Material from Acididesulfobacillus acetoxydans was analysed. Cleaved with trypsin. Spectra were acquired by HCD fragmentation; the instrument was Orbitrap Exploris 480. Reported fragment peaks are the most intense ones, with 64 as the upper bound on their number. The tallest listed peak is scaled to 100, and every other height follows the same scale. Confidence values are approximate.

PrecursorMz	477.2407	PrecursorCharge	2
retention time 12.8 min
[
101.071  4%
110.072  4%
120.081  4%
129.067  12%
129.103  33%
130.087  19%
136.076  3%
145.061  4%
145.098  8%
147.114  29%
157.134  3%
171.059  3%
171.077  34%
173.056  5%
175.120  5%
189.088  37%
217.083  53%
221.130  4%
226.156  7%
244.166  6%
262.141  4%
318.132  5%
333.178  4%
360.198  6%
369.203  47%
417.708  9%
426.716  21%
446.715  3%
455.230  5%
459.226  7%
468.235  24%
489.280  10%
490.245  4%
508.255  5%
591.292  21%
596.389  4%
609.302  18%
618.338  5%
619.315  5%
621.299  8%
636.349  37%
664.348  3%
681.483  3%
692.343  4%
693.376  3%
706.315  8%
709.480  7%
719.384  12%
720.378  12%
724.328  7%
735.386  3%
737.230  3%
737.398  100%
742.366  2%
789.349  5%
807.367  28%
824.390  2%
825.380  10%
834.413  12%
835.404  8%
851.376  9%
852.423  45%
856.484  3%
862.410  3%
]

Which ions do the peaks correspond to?
147.114 (y1+) | 262.141 (y2+) | 333.178 (y3+) | 489.280 (y4+) | 636.349 (y5+) | 737.398 (y6+) | 369.203 (y6++) | 852.423 (y7+) | 426.716 (y7++) | 217.083 (b2+) | 318.132 (b3+) | 621.299 (b5+) | 692.343 (b6+) | 807.367 (b7+) | 129.103 (y1-H2O+) | 130.087 (y1-NH3+) | 618.338 (y5-H2O+) | 719.384 (y6-H2O+) | 720.378 (y6-NH3+) | 360.198 (y6-H2O++) | 834.413 (y7-H2O+) | 835.404 (y7-NH3+) | 417.708 (y7-H2O++) | 789.349 (b7-H2O+) | 189.088 (a2+) | 664.348 (a6+) | 468.235 (parent-H2O++) | 490.245 (FRAD internal) | 120.081 (Imm-F)

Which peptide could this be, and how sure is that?
1. TDTFRADK (0.99)